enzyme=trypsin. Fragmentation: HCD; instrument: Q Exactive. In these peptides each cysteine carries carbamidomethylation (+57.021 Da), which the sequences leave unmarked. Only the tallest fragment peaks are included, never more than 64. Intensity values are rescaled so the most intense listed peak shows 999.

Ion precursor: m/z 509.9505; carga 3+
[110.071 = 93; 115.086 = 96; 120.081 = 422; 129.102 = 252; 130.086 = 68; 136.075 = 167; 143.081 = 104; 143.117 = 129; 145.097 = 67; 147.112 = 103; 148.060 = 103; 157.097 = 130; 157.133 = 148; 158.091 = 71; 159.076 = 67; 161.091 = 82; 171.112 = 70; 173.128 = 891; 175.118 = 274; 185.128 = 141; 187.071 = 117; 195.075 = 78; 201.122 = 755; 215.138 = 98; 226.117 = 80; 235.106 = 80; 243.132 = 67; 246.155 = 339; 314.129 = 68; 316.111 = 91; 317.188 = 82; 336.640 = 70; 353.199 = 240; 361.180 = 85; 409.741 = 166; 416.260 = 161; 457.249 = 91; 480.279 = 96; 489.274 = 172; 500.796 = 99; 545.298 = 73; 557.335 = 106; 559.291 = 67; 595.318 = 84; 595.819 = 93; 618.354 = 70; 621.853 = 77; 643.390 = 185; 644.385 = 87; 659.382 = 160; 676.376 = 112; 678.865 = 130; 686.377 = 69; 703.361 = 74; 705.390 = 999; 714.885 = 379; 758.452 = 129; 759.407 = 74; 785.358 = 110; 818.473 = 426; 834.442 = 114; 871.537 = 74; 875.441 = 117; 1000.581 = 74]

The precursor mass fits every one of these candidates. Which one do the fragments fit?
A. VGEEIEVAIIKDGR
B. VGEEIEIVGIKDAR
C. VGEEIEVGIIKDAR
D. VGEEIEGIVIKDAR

B, namely VGEEIEIVGIKDAR. Matched b and y ions: 9 for A, 14 for B, 12 for C and 12 for D.

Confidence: 0.99
Peak identities:
ion	m/z
y13^2	714.885
y2	246.155
y1	175.118
a2	129.102
y4	489.274
y6	659.382
b2	157.097
y7	758.452
y10^2	557.335
y9^2	500.796
int(GEE)	316.111
y3	361.180
y11^2	621.853
y8	871.537
y9	1000.581
y1-17	158.091
y12^2	686.377